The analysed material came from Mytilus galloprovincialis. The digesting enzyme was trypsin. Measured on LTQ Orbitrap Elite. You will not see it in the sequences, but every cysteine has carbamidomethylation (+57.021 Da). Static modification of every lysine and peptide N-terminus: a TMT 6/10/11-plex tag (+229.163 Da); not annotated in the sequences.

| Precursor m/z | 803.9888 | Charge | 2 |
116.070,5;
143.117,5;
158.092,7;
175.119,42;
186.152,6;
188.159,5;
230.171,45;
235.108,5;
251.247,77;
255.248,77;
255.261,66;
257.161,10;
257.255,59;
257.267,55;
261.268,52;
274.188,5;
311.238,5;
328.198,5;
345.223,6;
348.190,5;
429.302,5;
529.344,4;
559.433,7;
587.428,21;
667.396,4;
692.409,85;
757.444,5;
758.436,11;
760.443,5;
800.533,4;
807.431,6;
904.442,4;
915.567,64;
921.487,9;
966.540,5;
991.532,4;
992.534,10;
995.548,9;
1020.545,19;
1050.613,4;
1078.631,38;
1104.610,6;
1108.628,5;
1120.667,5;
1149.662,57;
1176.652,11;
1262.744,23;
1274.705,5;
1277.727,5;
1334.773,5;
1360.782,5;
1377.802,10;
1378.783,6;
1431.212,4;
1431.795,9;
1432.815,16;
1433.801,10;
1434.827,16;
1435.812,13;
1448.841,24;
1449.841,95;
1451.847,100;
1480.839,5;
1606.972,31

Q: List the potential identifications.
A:
1. KVNDYALAVR	near certain

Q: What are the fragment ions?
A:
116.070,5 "?";
143.117,5 "?";
158.092,7 "y1-NH3";
175.119,42 "y1";
186.152,6 "?";
188.159,5 "?";
230.171,45 "whole tag";
235.108,5 "?";
251.247,77 "?";
255.248,77 "?";
255.261,66 "?";
257.161,10 "y2-NH3";
257.255,59 "?";
257.267,55 "?";
261.268,52 "?";
274.188,5 "y2";
311.238,5 "?";
328.198,5 "y3-NH3";
345.223,6 "y3";
348.190,5 "YAL internal";
429.302,5 "?";
529.344,4 "y5";
559.433,7 "a1";
587.428,21 "b1";
667.396,4 "b8++";
692.409,85 "y6";
757.444,5 "?";
758.436,11 "?";
760.443,5 "?";
800.533,4 "b3";
807.431,6 "y7";
904.442,4 "y8-NH3";
915.567,64 "b4";
921.487,9 "y8";
966.540,5 "?";
991.532,4 "?";
992.534,10 "?";
995.548,9 "?";
1020.545,19 "y9";
1050.613,4 "?";
1078.631,38 "b5";
1104.610,6 "?";
1108.628,5 "?";
1120.667,5 "?";
1149.662,57 "b6";
1176.652,11 "?";
1262.744,23 "b7";
1274.705,5 "?";
1277.727,5 "?";
1334.773,5 "?";
1360.782,5 "?";
1377.802,10 "?";
1378.783,6 "?";
1431.212,4 "?";
1431.795,9 "?";
1432.815,16 "?";
1433.801,10 "?";
1434.827,16 "?";
1435.812,13 "?";
1448.841,24 "?";
1449.841,95 "?";
1451.847,100 "?";
1480.839,5 "?";
1606.972,31 "precursor"

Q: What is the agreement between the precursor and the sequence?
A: The m/z calculates to 803.9877, so the error is +1.4 ppm.